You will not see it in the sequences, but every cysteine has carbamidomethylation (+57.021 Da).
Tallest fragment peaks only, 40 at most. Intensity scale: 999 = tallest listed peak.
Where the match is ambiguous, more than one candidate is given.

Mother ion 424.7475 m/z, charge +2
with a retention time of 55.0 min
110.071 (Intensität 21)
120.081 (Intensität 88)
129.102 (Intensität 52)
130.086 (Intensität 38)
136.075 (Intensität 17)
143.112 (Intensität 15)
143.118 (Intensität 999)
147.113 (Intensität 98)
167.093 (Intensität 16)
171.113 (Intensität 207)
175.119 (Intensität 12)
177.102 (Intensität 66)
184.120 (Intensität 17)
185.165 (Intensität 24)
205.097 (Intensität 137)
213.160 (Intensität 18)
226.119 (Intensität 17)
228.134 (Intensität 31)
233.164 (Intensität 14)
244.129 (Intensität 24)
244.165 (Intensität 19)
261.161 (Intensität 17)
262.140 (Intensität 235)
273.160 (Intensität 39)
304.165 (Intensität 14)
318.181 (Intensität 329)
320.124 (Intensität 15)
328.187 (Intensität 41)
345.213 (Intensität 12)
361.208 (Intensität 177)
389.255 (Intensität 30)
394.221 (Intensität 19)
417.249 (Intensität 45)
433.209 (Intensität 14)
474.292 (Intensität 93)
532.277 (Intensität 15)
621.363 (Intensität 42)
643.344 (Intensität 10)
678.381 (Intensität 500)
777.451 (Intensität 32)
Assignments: 147.113 = y(1) +K, 262.140 = y(2) +D, 361.208 = y(3) +V, 474.292 = y(4) +L, 621.363 = y(5) +F, 678.381 = y(6) +G, 777.451 = y(7) +V, 171.113 = b(2) +AV, 228.134 = b(3) +G, 129.102 = y(1)-H2O, 130.086 = y(1)-NH3, 244.129 = y(2)-H2O, 143.118 = a(2), 177.102 = int(GF-CO), 185.165 = int(LV-CO), 205.097 = int(GF), 213.160 = int(LV), 233.164 = int(FL-CO), 261.161 = int(FL), 304.165 = int(VGF), 318.181 = int(GFL), 328.187 = int(LVD), 417.249 = int(VGFL), 120.081 = immonium F
Likeliest peptide: AVGFLVDK
Conf.: 99%
Modified residues: none; Chemical formula: C40H65N9O11; Error: +0.1 ppm; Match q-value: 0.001; Termini: one end was not made by the enzyme

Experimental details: The protease used was trypsin. The measurements used Orbitrap Exploris 480 as the mass spectrometer and HCD for fragmentation.